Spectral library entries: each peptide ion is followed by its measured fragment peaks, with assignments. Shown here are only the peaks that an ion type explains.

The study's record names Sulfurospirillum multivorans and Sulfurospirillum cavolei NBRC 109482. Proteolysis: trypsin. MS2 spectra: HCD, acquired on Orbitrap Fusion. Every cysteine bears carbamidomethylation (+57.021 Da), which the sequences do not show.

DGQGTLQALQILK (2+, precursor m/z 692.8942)
1084.674 (100) <y10>
813.521 (82) <y7>
926.605 (77) <y8>
685.462 (75) <y6>
147.113 (42) <y1>
260.197 (41) <y2>
501.340 (41) <y4>
614.424 (37) <y5>
173.056 (35) <b2>
796.494 (33) <y7-17>
1027.653 (32) <y9>
301.114 (31) <b3>
373.281 (31) <y3>
129.102 (24) <y1-18>
441.173 (21) <b5-18>
283.104 (21) <b3-18>
313.187 (21) <int(LQA)>
554.258 (19) <b6-18>
186.087 (19) <int(GQ)>
358.136 (19) <b4>
597.865 (18) <y11-18^2>
130.086 (18) <y1-17>
242.150 (16) <int(LQ)>
1066.664 (15) <y10-18>
426.271 (15) <int(LQAL)>
442.158 (13) <b5-17>
683.889 (12) <precursor-18^2>
484.314 (12) <y4-17>
145.061 (12) <a2>
483.329 (9) <y4-18>
459.184 (9) <b5>
441.246 (8) <int(QALQ)>
355.234 (8) <int(LQI)>
771.365 (8) <b8>
753.353 (7) <b8-18>
340.125 (7) <b4-18>
215.139 (6) <int(TL)>
682.317 (6) <b7-18>
572.268 (6) <b6>
242.187 (6) <y2-18>
Confidence in the match: very strong, 99%

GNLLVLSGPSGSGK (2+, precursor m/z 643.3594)
187.108 (100) <y2-17>
789.411 (68) <y9>
285.156 (60) <b3>
676.327 (55) <y8>
888.480 (55) <y10>
589.295 (40) <y7>
172.072 (38) <b2>
1001.564 (18) <y11>
129.102 (18) <y1-18>
398.240 (18) <b4>
532.273 (14) <y6>
257.161 (12) <a3>
497.309 (11) <b5>
381.213 (9) <b4-17>
147.113 (9) <y1>
480.282 (8) <b5-17>
370.245 (7) <a4>
469.314 (6) <a5>
348.188 (5) <y4>
227.176 (5) <int(LL)>
201.123 (5) <int(LS)>
213.160 (4) <int(LV)>
185.165 (4) <int(LV-28)>
130.086 (4) <y1-17>
291.166 (4) <y3>
658.317 (4) <y8-18>
155.045 (3) <b2-17>
326.244 (3) <int(LLV)>
Confidence in the match: very strong, 99%

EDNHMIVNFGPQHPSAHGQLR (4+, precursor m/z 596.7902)
865.466 (100) <y8>
642.833 (58) <y12^2>
740.305 (43) <b6>
614.322 (41) <y11^2>
627.220 (36) <b5>
433.236 (28) <y8^2>
716.367 (26) <y13^2>
773.389 (24) <y14^2>
722.295 (23) <b6-18>
473.284 (23) <y4>
501.766 (23) <y9^2>
110.071 (22) <imm(H)>
839.374 (22) <b7>
953.417 (21) <b8>
120.081 (20) <imm(F)>
609.210 (18) <b5-18>
242.150 (16) <int(QL)>
1002.525 (15) <y9>
409.883 (14) <y11^3>
496.179 (13) <b4>
492.760 (13) <y9-18^2>
428.890 (13) <y12^3>
478.169 (12) <b4-18>
175.119 (11) <y1>
768.413 (11) <y7>
226.119 (10) <int(PQ)>
610.344 (10) <y5>
363.177 (10) <int(PQH)>
420.200 (9) <int(GPQH)>
Confidence in the match: very strong, 99%

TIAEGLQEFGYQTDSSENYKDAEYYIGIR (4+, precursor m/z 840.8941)
136.076 (100) <imm(Y)>
187.144 (90) <a2>
1012.467 (68) <y17^2>
215.139 (38) <b2>
120.081 (37) <imm(F)>
961.944 (35) <y16^2>
1067.986 (29) <y18-17^2>
1099.543 (27) <y9>
345.225 (26) <y3>
904.430 (26) <y15^2>
1186.539 (24) <y20^2>
1076.497 (24) <y18^2>
784.437 (23) <y6>
258.108 (22) <int(QE)>
621.372 (20) <y5>
458.309 (17) <y4>
984.517 (15) <y8>
1178.033 (14) <y20-17^2>
193.097 (14) <int(GY-28)>
175.119 (13) <y1>
913.479 (13) <y7>
1227.640 (12) <y10>
860.914 (11) <y14^2>
286.176 (11) <b3>
1158.028 (11) <y19^2>
567.314 (11) <b6-18>
1067.491 (11) <y18-18^2>
1260.074 (10) <y21^2>
1046.517 (10) <b10>
1003.963 (9) <y17-17^2>
1177.533 (9) <y20-18^2>
292.129 (9) <int(YQ)>
454.230 (9) <b5-18>
201.087 (8) <int(AE)>
1028.506 (8) <b10-18>
824.417 (8) <b8-18>
371.193 (8) <int(LQE)>
428.214 (8) <int(EGLQ)>
713.384 (8) <b7>
585.325 (8) <b6>
752.877 (7) <y12^2>
415.219 (6) <b4>
1003.461 (6) <y17-18^2>
299.171 (6) <int(GLQ)>
221.092 (6) <int(GY)>
472.240 (5) <b5>
197.129 (5) <b2-18>
1390.701 (5) <y11>
Confidence in the match: very strong, 99%

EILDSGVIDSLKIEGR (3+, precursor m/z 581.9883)
215.139 (100) <a2>
694.873 (76) <y13^2>
637.360 (69) <y12^2>
917.506 (53) <y8>
1030.590 (52) <y9>
751.415 (47) <y14^2>
201.123 (41) <int(SL)>
515.799 (38) <y9^2>
229.118 (38) <int(LD)>
593.844 (36) <y11^2>
802.479 (27) <y7>
243.134 (26) <b2>
602.363 (20) <y5>
232.140 (19) <y2>
474.267 (19) <y4>
685.868 (18) <y13-18^2>
359.156 (18) <int(DSGV)>
244.129 (17) <int(SGV)>
459.256 (15) <y8^2>
565.333 (13) <y10^2>
361.183 (12) <y3>
225.123 (11) <b2-18>
260.088 (9) <int(DSG)>
715.447 (9) <y6>
242.077 (9) <int(DSG-18)>
183.113 (8) <int(SL-18)>
444.245 (8) <int(DSLK)>
338.207 (8) <b3-18>
742.411 (8) <y14-18^2>
316.150 (7) <int(LDS)>
373.172 (6) <int(LDSG)>
173.128 (6) <int(SL-28)>
401.743 (6) <y7^2>
203.066 (5) <int(DS)>
Confidence in the match: very strong, 99%